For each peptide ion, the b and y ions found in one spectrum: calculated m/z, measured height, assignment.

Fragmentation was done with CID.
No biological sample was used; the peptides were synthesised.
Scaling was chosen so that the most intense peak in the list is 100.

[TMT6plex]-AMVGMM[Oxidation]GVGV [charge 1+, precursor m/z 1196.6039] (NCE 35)
<pre>
432.248	12 <b2>
531.316	24 <b3>
588.338	16 <b4>
719.378	30 <b5>
765.363	3 <y8>
866.414	21 <b6>
896.404	5 <y9>
923.435	20 <b7>
1022.503	100 <b8>
1079.525	28 <b9>
</pre>

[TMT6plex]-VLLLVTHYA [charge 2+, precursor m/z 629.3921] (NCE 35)
<pre>
253.118	2 <y2>
329.239	1 <b1>
390.177	9 <y3>
442.323	2 <b2>
491.225	8 <y4>
503.337	79 <b7²⁺>
555.407	6 <b3>
584.868	100 <b8²⁺>
590.293	2 <y5>
668.491	12 <b4>
767.559	24 <b5>
868.607	42 <b6>
929.545	1 <y8>
1005.666	3 <b7>
</pre>

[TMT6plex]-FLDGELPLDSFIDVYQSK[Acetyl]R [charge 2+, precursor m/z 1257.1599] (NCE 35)
<pre>
377.239	9 <b1>
490.323	11 <b2>
560.315	9 <y4>
605.350	100 <b3>
662.371	6 <b4>
723.378	20 <y5>
791.414	68 <b5>
805.415	4 <y13²⁺>
822.447	59 <y6>
904.498	63 <b6>
926.478	1 <y15²⁺>
937.474	18 <y7>
1001.551	3 <b7>
1050.558	11 <y8>
1114.635	13 <b8>
1197.626	5 <y9>
1229.661	96 <b9>
1284.658	93 <y10>
1399.685	10 <y11>
1463.762	2 <b11>
1512.769	3 <y12>
1576.846	9 <b12>
1609.822	73 <y13>
1691.873	23 <b13>
1722.906	14 <y14>
1790.941	8 <b14>
1851.949	2 <y15>
1908.970	60 <y16>
1954.005	1 <b15>
</pre>

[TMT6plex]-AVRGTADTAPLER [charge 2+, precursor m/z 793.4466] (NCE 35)
<pre>
301.207	2 <b1>
400.276	2 <b2>
401.209	1 <y7²⁺>
450.759	3 <b7²⁺>
514.298	10 <y4>
515.762	3 <y10²⁺>
536.801	3 <b9²⁺>
556.377	8 <b3>
585.336	7 <y5>
593.812	3 <y11²⁺>
613.398	1 <b4>
641.869	3 <b11²⁺>
643.347	4 <y12²⁺>
686.383	100 <y6>
706.391	17 <b12²⁺>
714.446	3 <b5>
785.483	32 <b6>
801.410	1 <y7>
872.447	1 <y8>
900.510	90 <b7>
1001.558	2 <b8>
1030.516	8 <y10>
1072.595	7 <b9>
1282.732	2 <b11>
1411.774	16 <b12>
</pre>

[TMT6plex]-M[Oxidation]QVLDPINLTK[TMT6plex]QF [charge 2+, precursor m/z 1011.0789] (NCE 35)
<pre>
604.333	1 <b3>
651.403	1 <y3>
709.416	1 <y10²⁺>
717.417	2 <b4>
752.450	1 <y4>
832.444	11 <b5>
864.510	3 <b11²⁺>
865.534	1 <y5>
928.539	6 <b12²⁺>
979.577	100 <y6>
1189.714	22 <y8>
1304.741	3 <y9>
1417.825	2 <y10>
</pre>

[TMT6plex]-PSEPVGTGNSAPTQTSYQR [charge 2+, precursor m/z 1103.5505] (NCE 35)
<pre>
327.223	2 <b1>
414.255	23 <b2>
466.241	3 <y3>
526.262	5 <y9²⁺>
543.298	100 <b3>
553.273	10 <y4>
569.778	2 <y10²⁺>
640.350	19 <b4>
654.321	11 <y5>
655.310	8 <y12²⁺>
739.419	39 <b5>
782.379	6 <y6>
783.879	5 <y15²⁺>
796.440	16 <b6>
832.405	3 <y16²⁺>
883.427	5 <y7>
896.927	3 <y17²⁺>
897.488	16 <b7>
940.443	2 <y18²⁺>
954.509	3 <b8>
980.480	71 <y8>
1051.517	29 <y9>
1068.552	21 <b9>
1138.549	19 <y10>
1155.584	18 <b10>
1226.621	44 <b11>
1252.592	6 <y11>
1309.613	16 <y12>
1410.661	6 <y13>
1424.722	5 <b13>
1467.682	27 <y14>
1552.781	6 <b14>
1566.751	5 <y15>
1653.828	3 <b15>
1663.803	60 <y16>
1792.846	6 <y17>
1879.878	6 <y18>
</pre>

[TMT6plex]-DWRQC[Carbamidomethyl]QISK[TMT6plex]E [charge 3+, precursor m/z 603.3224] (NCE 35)
<pre>
344.192	5 <b3²⁺>
345.197	30 <b1>
408.222	3 <b4²⁺>
488.237	2 <b5²⁺>
497.265	1 <y6²⁺>
505.318	4 <y2>
531.276	3 <b2>
552.266	6 <b6²⁺>
592.350	15 <y3>
608.808	1 <b7²⁺>
639.345	1 <y8²⁺>
652.324	2 <b8²⁺>
687.378	3 <b3>
705.434	9 <y4>
732.385	100 <y9²⁺>
815.436	1 <b4>
833.493	2 <y5>
993.524	1 <y6>
1121.582	1 <y7>
</pre>

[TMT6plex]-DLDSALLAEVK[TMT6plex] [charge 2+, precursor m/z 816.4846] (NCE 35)
<pre>
345.197	18 <b1>
376.276	33 <y1>
458.281	10 <b2>
475.344	34 <y2>
486.818	1 <y7²⁺>
530.334	2 <y8²⁺>
573.308	100 <b3>
587.848	2 <y9²⁺>
604.387	26 <y3>
644.390	3 <y10²⁺>
660.340	16 <b4>
675.424	50 <y4>
731.377	41 <b5>
788.508	50 <y5>
844.461	53 <b6>
901.592	26 <y6>
957.545	43 <b7>
972.629	12 <y7>
1028.583	25 <b8>
1059.661	85 <y8>
1157.625	32 <b9>
1174.688	16 <y9>
1256.694	17 <b10>
1287.772	9 <y10>
</pre>

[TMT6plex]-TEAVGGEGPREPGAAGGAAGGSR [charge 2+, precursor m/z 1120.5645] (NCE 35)
<pre>
331.218	4 <b1>
376.194	8 <y4>
416.207	4 <y11²⁺>
447.231	3 <y5>
460.260	17 <b2>
464.733	3 <y12²⁺>
518.268	6 <y6>
531.298	30 <b3>
575.290	12 <y7>
630.366	24 <b4>
632.311	5 <y8>
684.342	40 <y16²⁺>
687.387	21 <b5>
703.348	7 <y9>
733.875	2 <b13²⁺>
744.409	20 <b6>
769.394	4 <b14²⁺>
774.385	7 <y10>
777.374	9 <y18²⁺>
831.407	3 <y11>
833.423	4 <b16²⁺>
855.419	10 <y20²⁺>
861.934	16 <b17²⁺>
873.452	81 <b7>
890.938	71 <y21²⁺>
897.453	9 <b18²⁺>
928.460	100 <y12>
930.473	11 <b8>
932.971	10 <b19²⁺>
955.459	10 <y22²⁺>
961.482	7 <b20²⁺>
989.993	7 <b21²⁺>
1027.526	12 <b9>
1033.509	43 <b22²⁺>
1057.502	23 <y13>
1183.627	13 <b10>
1213.603	4 <y14>
1310.656	6 <y15>
1312.669	49 <b11>
1367.677	58 <y16>
1409.722	1 <b12>
1537.781	5 <b14>
1553.741	2 <y18>
1608.818	9 <b15>
1610.763	3 <y19>
1665.839	2 <b16>
1709.831	2 <y20>
1722.861	8 <b17>
1780.869	5 <y21>
1864.935	3 <b19>
1978.978	1 <b21>
</pre>

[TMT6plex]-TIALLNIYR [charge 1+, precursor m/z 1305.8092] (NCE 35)
<pre>
444.302	14 <b2>
451.266	1 <y3>
515.339	36 <b3>
565.309	4 <y4>
628.423	56 <b4>
678.393	4 <y5>
741.507	52 <b5>
791.477	4 <y6>
855.550	100 <b6>
862.515	5 <y7>
968.634	92 <b7>
975.599	6 <y8>
1131.698	53 <b8>
</pre>

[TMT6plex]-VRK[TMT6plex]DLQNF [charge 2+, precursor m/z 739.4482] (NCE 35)
<pre>
329.239	2 <b1>
408.188	3 <y3>
479.316	100 <b4²⁺>
485.340	3 <b2>
521.272	3 <y4>
535.858	6 <b5²⁺>
575.333	2 <y7²⁺>
599.887	26 <b6²⁺>
636.299	3 <y5>
656.909	42 <b7²⁺>
957.625	8 <b4>
993.557	4 <y6>
1070.709	2 <b5>
1149.658	2 <y7>
1198.767	2 <b6>
</pre>

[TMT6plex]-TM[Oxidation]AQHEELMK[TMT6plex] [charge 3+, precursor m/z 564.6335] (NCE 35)
<pre>
331.218	3 <b1>
375.225	17 <y4²⁺>
376.276	61 <y1>
407.708	42 <b5²⁺>
439.746	30 <y5²⁺>
472.229	59 <b6²⁺>
478.253	7 <b2>
507.316	90 <y2>
508.276	46 <y6²⁺>
536.750	100 <b7²⁺>
549.290	26 <b3>
572.305	1 <y7²⁺>
593.292	74 <b8²⁺>
607.824	1 <y8²⁺>
620.400	63 <y3>
658.812	11 <b9²⁺>
677.349	40 <b4>
681.341	2 <y9²⁺>
749.443	73 <y4>
814.408	11 <b5>
878.485	28 <y5>
1015.544	3 <y6>
</pre>

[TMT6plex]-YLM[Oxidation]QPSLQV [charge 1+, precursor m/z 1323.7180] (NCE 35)
<pre>
393.234	7 <b1>
506.318	16 <b2>
543.314	13 <y5>
653.353	29 <b3>
671.372	6 <y6>
781.412	87 <b4>
818.408	4 <y7>
878.464	2 <b5>
931.492	5 <y8>
965.496	16 <b6>
1078.580	68 <b7>
1206.639	100 <b8>
</pre>

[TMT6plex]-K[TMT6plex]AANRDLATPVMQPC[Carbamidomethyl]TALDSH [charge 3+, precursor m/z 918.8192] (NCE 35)
<pre>
365.255	12 <b3²⁺>
450.698	29 <y8²⁺>
471.220	21 <y4>
514.727	4 <y9²⁺>
557.840	33 <b6²⁺>
587.428	8 <b1>
614.382	8 <b7²⁺>
629.781	4 <y11²⁺>
643.305	8 <y6>
649.901	21 <b8²⁺>
658.465	17 <b2>
678.308	21 <y12²⁺>
700.425	33 <b9²⁺>
728.832	4 <y13²⁺>
729.502	4 <b3>
748.951	4 <b10²⁺>
764.350	8 <y14²⁺>
798.485	46 <b11²⁺>
803.335	8 <y7>
843.545	8 <b4>
864.006	58 <b12²⁺>
878.406	12 <y16²⁺>
900.388	100 <y8>
928.035	71 <b13²⁺>
976.561	8 <b14²⁺>
1013.478	4 <y18²⁺>
1028.447	4 <y9>
1056.577	8 <b15²⁺>
1084.515	8 <y20²⁺>
1107.100	8 <b16²⁺>
1114.673	8 <b6>
1142.619	33 <b17²⁺>
1159.487	8 <y10>
1199.161	17 <b18²⁺>
1256.674	96 <b19²⁺>
1298.794	8 <b8>
1300.190	42 <b20²⁺>
1355.608	12 <y12>
1399.842	8 <b9>
</pre>